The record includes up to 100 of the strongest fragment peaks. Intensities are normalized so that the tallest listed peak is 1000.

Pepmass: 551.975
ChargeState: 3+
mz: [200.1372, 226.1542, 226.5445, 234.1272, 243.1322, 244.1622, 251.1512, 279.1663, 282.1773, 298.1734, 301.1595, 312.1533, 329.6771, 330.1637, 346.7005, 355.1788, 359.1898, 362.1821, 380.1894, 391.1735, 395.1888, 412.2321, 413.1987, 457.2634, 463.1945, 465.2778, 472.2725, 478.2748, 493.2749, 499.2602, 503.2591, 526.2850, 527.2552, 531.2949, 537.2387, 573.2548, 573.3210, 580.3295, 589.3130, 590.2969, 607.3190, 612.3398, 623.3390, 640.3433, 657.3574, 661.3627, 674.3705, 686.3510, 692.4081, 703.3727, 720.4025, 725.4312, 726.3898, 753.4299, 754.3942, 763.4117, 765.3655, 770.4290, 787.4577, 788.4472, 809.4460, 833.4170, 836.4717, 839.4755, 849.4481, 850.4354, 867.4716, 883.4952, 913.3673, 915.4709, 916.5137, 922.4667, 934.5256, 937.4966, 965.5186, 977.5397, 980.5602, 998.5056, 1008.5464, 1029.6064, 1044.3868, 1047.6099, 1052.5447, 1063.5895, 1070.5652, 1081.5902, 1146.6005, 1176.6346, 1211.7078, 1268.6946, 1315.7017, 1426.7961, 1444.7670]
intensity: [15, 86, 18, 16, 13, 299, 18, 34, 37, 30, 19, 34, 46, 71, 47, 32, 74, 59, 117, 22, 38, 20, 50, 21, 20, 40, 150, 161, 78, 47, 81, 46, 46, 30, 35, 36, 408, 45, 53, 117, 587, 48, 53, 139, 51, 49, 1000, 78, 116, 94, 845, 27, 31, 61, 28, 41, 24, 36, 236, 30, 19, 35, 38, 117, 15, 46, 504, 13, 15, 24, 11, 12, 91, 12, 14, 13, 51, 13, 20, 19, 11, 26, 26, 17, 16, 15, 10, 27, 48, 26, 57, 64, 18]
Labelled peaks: y2 +PK (244.1622), y3 +D (359.1898), y4 +L (472.2725), y5 +T (573.3210), y6 +T (674.3705), y7 +L (787.4577), y8 +F (934.5256), y9 +L (1047.6099), y10 +E (1176.6346), y11 2+ +H (657.3574), y12 +I (1426.7961), y13 2+ +I (770.4290), b4 (478.2748), b5 +E (607.3190), b6 +L (720.4025), b7 +F (867.4716), b8 +L (980.5602), b9 +T (1081.5902), y2-H2O (226.1542), y8-H2O (916.5137), y9-H2O (1029.6064), b5-H2O (589.3130), b5-NH3 (590.2969), b6-NH3 (703.3727), b7-H2O (849.4481), b7-NH3 (850.4354), b9-H2O (1063.5895), a2 (200.1372), a6 (692.4081), a7 (839.4755), EL internal (243.1322), IH internal (251.1512), TLD-H2O internal (312.1533), TLD internal (330.1637), IHE-H2O internal (362.1821), IHE internal (380.1894), IIHE internal (493.2749)
ID: NIIHELFLTTLDPK
Reliability: 0.99
Modifications: none; Formula: C77H124N18O22; Share of listed intensity explained: 75%; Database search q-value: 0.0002; Organism: Mus musculus; Measured neutral mass: 1652.903 Da; Order not shown by the fragments: P13-K14

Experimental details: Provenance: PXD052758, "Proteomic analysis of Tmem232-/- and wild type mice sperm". Species sampled: Mus musculus. The sample: material: sperm from caudal epididymis; time: 8 weeks old; multiplexed genotypes: Tmem232 knockout and wild type. Proteins were subjected to digestion with trypsin. The instrument in this experiment was timsTOF Pro. Fragment m/z values are singly charged equivalents where a charge could be assigned, and as recorded otherwise.